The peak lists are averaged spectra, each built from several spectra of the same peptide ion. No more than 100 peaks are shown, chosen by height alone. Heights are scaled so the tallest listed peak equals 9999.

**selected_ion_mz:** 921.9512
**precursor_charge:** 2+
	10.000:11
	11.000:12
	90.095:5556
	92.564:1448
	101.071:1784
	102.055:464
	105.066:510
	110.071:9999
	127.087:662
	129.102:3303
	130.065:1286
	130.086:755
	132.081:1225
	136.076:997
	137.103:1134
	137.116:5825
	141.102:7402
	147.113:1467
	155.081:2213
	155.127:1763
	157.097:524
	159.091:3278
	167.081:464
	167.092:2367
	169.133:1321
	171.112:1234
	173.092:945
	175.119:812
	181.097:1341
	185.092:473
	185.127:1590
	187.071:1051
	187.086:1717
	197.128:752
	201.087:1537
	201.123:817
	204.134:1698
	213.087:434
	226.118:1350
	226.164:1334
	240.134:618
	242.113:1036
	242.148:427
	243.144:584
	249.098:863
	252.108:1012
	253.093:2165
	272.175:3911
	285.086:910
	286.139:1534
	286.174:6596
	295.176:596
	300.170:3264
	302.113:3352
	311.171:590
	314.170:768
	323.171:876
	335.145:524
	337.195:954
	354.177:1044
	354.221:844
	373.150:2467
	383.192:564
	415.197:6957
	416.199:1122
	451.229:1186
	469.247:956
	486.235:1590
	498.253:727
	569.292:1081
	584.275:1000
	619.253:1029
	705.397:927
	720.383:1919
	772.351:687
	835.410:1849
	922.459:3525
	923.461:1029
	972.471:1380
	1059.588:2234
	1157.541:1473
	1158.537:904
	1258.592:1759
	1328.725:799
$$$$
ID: LWDAVTGQHDK[+8.0142]DDQAK[+8.0142]
Confidence: 99%
Could also be: -
Elemental formula: C66[13C]12H119N19[15N]4O28; Theoretical neutral mass: 1841.8879 Da; Share of listed intensity explained: 41%; Protein match: Potassium binding protein Kbp (kbp, P0ADE6); Residues whose order the peaks leave open: L1-W2, G7-Q8
Annotated peaks: 101.071 Q immonium, 110.071 H immonium, 137.116 y1-H2O, 155.127 y1, 159.091 W immonium, 226.164 y2, 272.175 a2, 286.139 internal-DAV, 300.170 b2, 337.195 y3-NH3, 354.221 y3, 373.150 internal-WDA, 415.197 b3, 416.199 b3 isotope, 469.247 y4, 486.235 b4, 584.275 y5, 720.383 y6, 835.410 y7, 972.471 y8, 1157.541 y10, 1158.537 y10 isotope, 1258.592 y11

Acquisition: Sample: Escherichia coli. The fragmentation method was HCD.